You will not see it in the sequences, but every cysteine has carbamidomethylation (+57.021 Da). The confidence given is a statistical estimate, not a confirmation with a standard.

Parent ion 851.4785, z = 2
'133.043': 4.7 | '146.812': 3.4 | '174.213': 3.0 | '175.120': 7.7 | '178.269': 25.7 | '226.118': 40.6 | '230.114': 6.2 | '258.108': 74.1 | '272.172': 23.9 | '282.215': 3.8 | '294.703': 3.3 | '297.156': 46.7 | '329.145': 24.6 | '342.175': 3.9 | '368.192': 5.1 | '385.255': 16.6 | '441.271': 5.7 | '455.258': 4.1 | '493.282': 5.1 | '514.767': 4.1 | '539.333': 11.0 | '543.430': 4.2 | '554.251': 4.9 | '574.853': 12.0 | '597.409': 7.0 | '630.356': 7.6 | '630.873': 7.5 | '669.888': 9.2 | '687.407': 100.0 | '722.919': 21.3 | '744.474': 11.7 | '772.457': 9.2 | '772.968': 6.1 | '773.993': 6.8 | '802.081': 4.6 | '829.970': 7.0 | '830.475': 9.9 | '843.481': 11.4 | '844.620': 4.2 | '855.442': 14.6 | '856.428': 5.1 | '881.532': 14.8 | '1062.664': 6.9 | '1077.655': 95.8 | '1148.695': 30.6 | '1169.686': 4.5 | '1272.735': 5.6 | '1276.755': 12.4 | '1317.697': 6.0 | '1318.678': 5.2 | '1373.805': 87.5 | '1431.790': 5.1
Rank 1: (carb)-DVAPQAPVHFLVIPR (80%)
Fragment matches: 175.120 [y1], 226.118 [int. PQ], 230.114 [a2], 258.108 [b2], 272.172 [y2], 297.156 [int. APQ], 329.145 [b3], 368.192 [int. APQA], 385.255 [y3], 441.271 [y7^2], 539.333 [y9^2], 554.251 [b5], 574.853 [y10^2], 597.409 [y5], 630.356 [y11-17^2], 687.407 [y12^2], 722.919 [y13^2], 744.474 [y6], 772.457 [y14^2], 881.532 [y7], 1077.655 [y9], 1148.695 [y10], 1276.755 [y11], 1317.697 [b12], 1373.805 [y12]

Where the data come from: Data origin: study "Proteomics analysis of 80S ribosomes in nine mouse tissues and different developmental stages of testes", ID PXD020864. Taxonomy: Mus musculus. Experimental condition: material: kidney; time: adult; extract: 80S ribosome (monosome) proteins. Digestion protease: trypsin. MS2 spectra: HCD, acquired on Orbitrap Fusion Lumos.